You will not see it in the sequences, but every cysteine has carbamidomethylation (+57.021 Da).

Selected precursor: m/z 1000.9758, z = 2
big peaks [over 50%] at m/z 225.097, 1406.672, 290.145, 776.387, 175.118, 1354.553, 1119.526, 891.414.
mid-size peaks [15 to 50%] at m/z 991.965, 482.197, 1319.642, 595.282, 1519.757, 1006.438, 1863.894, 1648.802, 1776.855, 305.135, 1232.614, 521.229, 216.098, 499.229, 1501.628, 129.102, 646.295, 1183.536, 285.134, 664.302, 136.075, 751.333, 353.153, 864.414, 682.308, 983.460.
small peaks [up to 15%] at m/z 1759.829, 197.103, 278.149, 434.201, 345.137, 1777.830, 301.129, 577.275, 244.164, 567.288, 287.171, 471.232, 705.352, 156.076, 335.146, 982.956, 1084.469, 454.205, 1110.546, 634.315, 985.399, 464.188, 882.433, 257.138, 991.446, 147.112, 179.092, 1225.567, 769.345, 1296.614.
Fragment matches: y1 (175.12), a2 (197.10), internal SQ (216.10), b2 (225.10), y2 (290.15), b3-H2O (335.15), internal SQE (345.14), b3 (353.15), y4 (434.20), a4 (454.21), b4-H2O (464.19), b4 (482.20), y5 (521.23), a5 (567.29), b5-H2O (577.28), b5 (595.28), y6 (634.32), b6-H2O (664.30), b6 (682.31), y7 (705.35), b7-H2O (751.33), b7 (769.35), y8 (776.39), b8-H2O (864.41), b8 (882.43), y9 (891.41), prec-H2O²⁺ (991.97), y10 (1006.44), b10 (1110.55), y11 (1119.53), b11 (1225.57), y12 (1232.61), b12 (1296.61), y13 (1319.64), y14 (1406.67), y15 (1519.76), y16 (1648.80), y17-NH3 (1759.83), y17 (1776.86), y18 (1863.89)
Interpretation: HSQELSSILDDAALSGSDR
Est. probability: 0.99
PTMs: none
Chemical formula: C81H133N25O34
Matched intensity: 76%
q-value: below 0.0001
Protein: Condensin complex subunit 1 (Ncapd2, Q8K2Z4)
Protein positions: 92-110
Taxon: Mus musculus

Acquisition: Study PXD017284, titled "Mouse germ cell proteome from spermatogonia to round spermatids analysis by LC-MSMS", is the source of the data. The sample is from Mus musculus. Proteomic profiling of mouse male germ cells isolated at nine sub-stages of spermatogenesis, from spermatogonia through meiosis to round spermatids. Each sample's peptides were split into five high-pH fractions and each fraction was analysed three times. Recorded for this sample: material: male germ cells; fraction: fraction 1. Proteolytic enzyme: trypsin. Instrument: Q Exactive HF; fragmentation: HCD.